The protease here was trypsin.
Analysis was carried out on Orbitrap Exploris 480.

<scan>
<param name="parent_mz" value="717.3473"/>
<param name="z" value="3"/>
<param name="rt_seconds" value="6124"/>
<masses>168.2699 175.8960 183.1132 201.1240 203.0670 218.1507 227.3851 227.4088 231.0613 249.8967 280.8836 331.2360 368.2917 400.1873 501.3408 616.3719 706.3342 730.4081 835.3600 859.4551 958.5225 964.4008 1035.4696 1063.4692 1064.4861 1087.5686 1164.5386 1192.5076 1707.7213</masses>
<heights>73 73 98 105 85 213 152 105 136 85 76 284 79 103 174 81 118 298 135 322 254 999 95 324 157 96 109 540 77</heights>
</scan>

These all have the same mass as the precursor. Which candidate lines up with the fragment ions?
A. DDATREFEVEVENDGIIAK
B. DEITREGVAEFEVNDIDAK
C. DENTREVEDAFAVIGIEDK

Which one? A, DDATREFEVEVENDGIIAK. The b and y ion matches total 13 for A, 1 for B and 0 for C.

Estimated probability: 0.99
Peaks accounted for: y2 218.1507, y3 331.2360, y5 501.3408, y6 616.3719, y7 730.4081, y8 859.4551, y9 958.5225, y10 1087.5686, b2 231.0613, b7 835.3600, b8 964.4008, b9 1063.4692, b10 1192.5076, y2-NH3 201.1240, a2 203.0670, a9 1035.4696